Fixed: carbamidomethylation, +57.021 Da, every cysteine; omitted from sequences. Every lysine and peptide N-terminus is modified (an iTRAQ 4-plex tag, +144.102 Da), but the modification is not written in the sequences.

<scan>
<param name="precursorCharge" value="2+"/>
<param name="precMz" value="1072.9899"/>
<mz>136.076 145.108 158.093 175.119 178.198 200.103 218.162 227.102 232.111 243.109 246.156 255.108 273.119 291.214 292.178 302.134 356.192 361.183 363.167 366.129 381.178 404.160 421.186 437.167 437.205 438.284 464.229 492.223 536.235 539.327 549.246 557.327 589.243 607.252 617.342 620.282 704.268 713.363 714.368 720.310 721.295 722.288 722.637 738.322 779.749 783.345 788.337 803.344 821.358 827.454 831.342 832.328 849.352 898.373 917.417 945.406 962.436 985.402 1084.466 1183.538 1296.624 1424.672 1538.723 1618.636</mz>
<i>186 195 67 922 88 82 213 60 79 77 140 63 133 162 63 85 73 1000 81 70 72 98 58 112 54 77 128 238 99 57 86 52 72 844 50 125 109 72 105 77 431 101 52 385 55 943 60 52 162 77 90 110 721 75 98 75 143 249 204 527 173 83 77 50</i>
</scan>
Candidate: TDMDNQIVVSDYAQMDR (high, 99%)
Elemental formula: C85[13C]3H141N24[15N]O33S2; Theoretical neutral mass: 2143.9636 Da; Bond coverage: 15 of 16; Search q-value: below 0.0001; From protein: T-complex protein 1 subunit delta (Cct4, P80315); Neutral mass: 2143.965 Da
Peak identities: 136.076 = imm. Y, 145.108 = whole tag, 158.093 = y1-NH3, 175.119 = y1, 200.103 = int AQ, 218.162 = a1, 243.109 = int NQ, 246.156 = b1, 273.119 = y2-NH3, 302.134 = int VSD, 356.192 = int NQI, 361.183 = b2, 363.167 = int YAQ, 366.129 = int SDY, 404.160 = y3-NH3, 421.186 = y3, 437.167 = int SDYA, 464.229 = a3, 492.223 = b3, 549.246 = y4, 589.243 = b4-H2O, 607.252 = b4, 620.282 = y5, 704.268 = b5-NH3, 721.295 = b5, 783.345 = y6, 821.358 = a6, 831.342 = b6-H2O, 832.328 = b6-NH3, 849.352 = b6, 898.373 = y7, 945.406 = b7-NH3, 962.436 = b7, 985.402 = y8, 1084.466 = y9, 1183.538 = y10, 1296.624 = y11, 1424.672 = y12, 1538.723 = y13

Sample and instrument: Species of origin: Mus musculus. Experimental condition: material: sperm; itraq mix: Cmtm4 knockout and wild type. Peptides were produced with trypsin as the protease. Instrument of acquisition: Q Exactive.